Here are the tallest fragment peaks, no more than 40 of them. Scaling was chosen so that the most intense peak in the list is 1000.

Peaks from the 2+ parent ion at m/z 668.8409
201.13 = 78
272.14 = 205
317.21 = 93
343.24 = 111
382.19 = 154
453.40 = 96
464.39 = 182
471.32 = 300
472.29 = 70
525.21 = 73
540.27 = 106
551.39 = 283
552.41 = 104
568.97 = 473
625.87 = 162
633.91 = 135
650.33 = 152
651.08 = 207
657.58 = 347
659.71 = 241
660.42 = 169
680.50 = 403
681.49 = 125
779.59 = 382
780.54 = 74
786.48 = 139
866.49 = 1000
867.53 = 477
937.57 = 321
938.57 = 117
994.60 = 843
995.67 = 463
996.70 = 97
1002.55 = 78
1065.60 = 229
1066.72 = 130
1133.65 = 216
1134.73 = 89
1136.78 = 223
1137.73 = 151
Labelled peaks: y3+ +LGK (317.21), y4+ +F (464.39), y5+ +S (551.39), y6+ +E (680.50), y7+ +V (779.59), y8+ +S (866.49), y9+ +A (937.57), y10+ +G (994.60), y11+ +A (1065.60), y12+ +A (1136.78), y12++ (568.97), b2+ +AE (201.13), b3+ +A (272.14), b4+ +A (343.24), b6+ +GA (471.32), b8+ +SV (657.58), b9+ +E (786.48), b12+ +SFL (1133.65), b5-H2O+ (382.19), b6-H2O+ (453.40), b7-H2O+ (540.27), b11-H2O+ (1002.55), b6+ iso1 (472.29), y5+ iso1 (552.41), y6+ iso1 (681.49), y7+ iso1 (780.54), y8+ iso1 (867.53), y9+ iso1 (938.57), y10+ iso1 (995.67), y11+ iso1 (1066.72), b12+ iso1 (1134.73), y12+ iso1 (1137.73)
Potential peptides: {"AEAAGASVESFLGK": 0.99}
Modified residues: none | Backbone bonds with an ion: 11 of 13 | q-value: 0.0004

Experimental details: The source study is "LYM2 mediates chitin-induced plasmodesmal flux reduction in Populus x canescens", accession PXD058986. Sample from Populus tremula x Populus alba. The sample: strain: INRA 717-1B4; material: leaf; extract: chitin bead affinity pull-down, SDS-PAGE gel slice in-gel tryptic digest. enzyme=trypsin. For these measurements the instrument was LTQ Orbitrap Velos. Expect fragment mass errors of up to 0.5 m/z.